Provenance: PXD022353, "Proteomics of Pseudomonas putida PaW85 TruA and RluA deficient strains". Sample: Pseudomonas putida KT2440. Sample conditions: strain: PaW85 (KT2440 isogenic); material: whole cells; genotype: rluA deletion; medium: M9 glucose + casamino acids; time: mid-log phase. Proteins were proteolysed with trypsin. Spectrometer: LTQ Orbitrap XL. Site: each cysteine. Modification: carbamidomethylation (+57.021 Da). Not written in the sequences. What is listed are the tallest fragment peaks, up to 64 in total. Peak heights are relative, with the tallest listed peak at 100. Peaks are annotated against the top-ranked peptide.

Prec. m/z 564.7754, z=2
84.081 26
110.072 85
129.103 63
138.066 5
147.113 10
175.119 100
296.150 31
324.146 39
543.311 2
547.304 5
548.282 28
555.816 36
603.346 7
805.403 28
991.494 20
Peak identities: 147.113 (y1); 603.346 (y5); 805.403 (y7); 991.494 (y8); 324.146 (b2); 129.103 (y1-H2O); 296.150 (a2); 84.081 (Imm-K-NH3); 110.072 (Imm-H)
Top candidate: HWSDAEQKK, probability 99%
Bond coverage: 4 of 8
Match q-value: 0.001
From protein: Type I restriction enzyme EcoAI R protein (hsdR, Q88DS9)
Protein positions: 650-658
Species: Pseudomonas putida